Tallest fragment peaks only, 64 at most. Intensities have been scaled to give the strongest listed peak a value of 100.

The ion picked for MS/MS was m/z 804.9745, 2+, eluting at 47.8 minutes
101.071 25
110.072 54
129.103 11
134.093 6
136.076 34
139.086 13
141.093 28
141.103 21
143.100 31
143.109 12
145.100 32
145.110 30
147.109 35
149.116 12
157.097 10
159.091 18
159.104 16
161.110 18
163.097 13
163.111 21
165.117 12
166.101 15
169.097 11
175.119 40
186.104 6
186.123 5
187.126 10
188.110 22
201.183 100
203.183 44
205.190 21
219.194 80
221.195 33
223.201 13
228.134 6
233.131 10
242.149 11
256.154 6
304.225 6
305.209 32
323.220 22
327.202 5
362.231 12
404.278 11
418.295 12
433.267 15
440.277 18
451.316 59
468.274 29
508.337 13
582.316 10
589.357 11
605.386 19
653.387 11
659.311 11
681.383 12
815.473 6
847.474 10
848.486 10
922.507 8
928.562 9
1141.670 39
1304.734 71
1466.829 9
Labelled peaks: y1 +R 175.119, y7 815.473, y8 +L 928.562, y11 +GGV 1141.670, b1 +(itraq8)-Y 468.274, b3 +GG 582.316, b4 +V 681.383, a1 440.277, a4 653.387, imm. Q 101.071, imm. Y 136.076, cleaved tag 305.209
Rank 1: (itraq8)-YGGVLQVVQVSR, highly likely, 90%
Modified residues: an iTRAQ 8-plex tag on the N-terminus | Elemental formula: C65[13C]7H121N20[15N]O20 | Error: +2.6 ppm | Bonds covered: 5 of 11 | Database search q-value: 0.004 | Stretches of unproven order: Q6-S11

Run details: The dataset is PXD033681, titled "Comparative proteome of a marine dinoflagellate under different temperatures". Taxonomy: Prorocentrum donghaiense. Sample conditions: material: cells; medium: K medium in filtered seawater (30 psu); itraq mix: 19, 22, 25 and 28 °C, two biological replicates each. Protein cleavage by trypsin. MS2 spectra: HCD, acquired on Q Exactive.